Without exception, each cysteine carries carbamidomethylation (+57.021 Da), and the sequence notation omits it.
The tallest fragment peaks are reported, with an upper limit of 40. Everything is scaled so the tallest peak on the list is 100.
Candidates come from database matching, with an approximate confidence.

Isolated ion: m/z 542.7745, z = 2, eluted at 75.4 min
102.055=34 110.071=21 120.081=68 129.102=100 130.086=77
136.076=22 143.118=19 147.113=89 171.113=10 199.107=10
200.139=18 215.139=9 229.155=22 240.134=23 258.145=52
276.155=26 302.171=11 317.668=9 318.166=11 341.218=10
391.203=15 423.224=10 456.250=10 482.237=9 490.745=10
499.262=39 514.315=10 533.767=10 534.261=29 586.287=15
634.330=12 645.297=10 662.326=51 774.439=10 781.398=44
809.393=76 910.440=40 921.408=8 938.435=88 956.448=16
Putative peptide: NLRDYFEK
Probability correct: 98%
Could also be: nothing close
Modified residues: none
Formula: C49H73N13O15
Theoretical neutral mass: 1083.5349 Da
Matched intensity: 80%
Bonds covered: 4 of 7
Protein's organism: Homo sapiens
Cleavage: one end was not made by the enzyme
Residues whose order the peaks leave open: N1-D4
Peaks accounted for:
ion	m/z
y1	147.113
y2	276.155
y3	423.224
y4	586.287
b4	499.262
b5	662.326
b6	809.393
b7	938.435
y1-H2O	129.102
y1-NH3	130.086
y2-H2O	258.145
b4-NH3	482.237
b5-NH3	645.297
b7-NH3	921.408
a2	200.139
a5	634.330
a6	781.398
a7	910.440
precursor-H2O++	533.767
precursor-NH3++	534.261
Imm-E	102.055
Imm-F	120.081
Imm-Y	136.076

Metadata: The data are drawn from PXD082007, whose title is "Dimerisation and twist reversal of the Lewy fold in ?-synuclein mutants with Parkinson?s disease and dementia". Material from Homo sapiens was analysed. Recorded for this sample: material: brain; extract: sarkosyl-insoluble fraction; method: label-free LC-MS/MS, Q Exactive Plus. Digestion of the proteins employed trypsin. Ion dissociation was performed by HCD.